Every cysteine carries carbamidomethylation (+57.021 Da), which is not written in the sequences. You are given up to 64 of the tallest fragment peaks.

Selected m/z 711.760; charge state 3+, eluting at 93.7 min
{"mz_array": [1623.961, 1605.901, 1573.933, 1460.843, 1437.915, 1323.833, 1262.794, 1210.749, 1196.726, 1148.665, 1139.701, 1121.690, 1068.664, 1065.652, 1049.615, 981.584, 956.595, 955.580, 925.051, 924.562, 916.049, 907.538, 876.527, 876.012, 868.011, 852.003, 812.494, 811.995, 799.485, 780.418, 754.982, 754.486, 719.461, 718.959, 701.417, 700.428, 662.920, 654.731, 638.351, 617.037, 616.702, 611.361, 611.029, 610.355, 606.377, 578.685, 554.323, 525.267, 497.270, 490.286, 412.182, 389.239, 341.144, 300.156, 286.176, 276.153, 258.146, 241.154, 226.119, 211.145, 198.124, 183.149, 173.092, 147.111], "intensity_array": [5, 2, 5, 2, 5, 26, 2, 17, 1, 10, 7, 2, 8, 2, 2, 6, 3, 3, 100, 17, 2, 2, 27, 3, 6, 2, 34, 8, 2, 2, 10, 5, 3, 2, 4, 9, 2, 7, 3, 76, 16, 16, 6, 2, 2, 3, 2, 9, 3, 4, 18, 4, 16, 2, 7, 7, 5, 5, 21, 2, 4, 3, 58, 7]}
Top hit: TALPQDAILAAIRVPLTLEK
Est. probability: 99%
Molecular formula: C97H169N25O28 | Theoretical neutral mass: 2132.2569 Da | Cleavages seen: 17 of 19 | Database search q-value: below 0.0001 | Protein match: xanthine dehydrogenase (SMACR_04084, A0A8S8ZLZ7) | Location: 430-449 | Taxon: Sordaria macrospora | Order not shown by the fragments: T1-A2, P15-L16
Assignments:
b2 173.09
y12 1323.83
PQDA internal 412.18
y11 1210.75
y17^2+ 924.56
y17^3+ 616.70
PQD internal 341.14
PQDAI internal 525.27
y6 700.43
y15^2+ 812.00
y9 1068.66
y1 147.11
y2 276.15
y10 1139.70
b3 286.18
y2-18 258.15
y14^2+ 754.49
y4 490.29
y3 389.24
y8 955.58
PQDAIL internal 638.35
y16^2+ 876.01
y7 799.49
y17-17^2+ 916.05
y10-18 1121.69
DAI internal 300.16
y13^2+ 718.96

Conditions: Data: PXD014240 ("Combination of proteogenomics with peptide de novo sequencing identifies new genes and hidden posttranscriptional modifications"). The sample originates from Sordaria macrospora. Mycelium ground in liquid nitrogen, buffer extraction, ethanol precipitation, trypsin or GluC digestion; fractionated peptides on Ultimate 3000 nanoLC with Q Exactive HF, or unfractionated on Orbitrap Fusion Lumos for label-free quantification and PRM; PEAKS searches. Sample conditions: strain: R19027 (wild type); genotype: wild type; genome: PRJNA391581; material: mycelium; time: 7 days; medium: BMM liquid medium; method: trypsin digestion, pH 8. The peptides result from digestion with trypsin.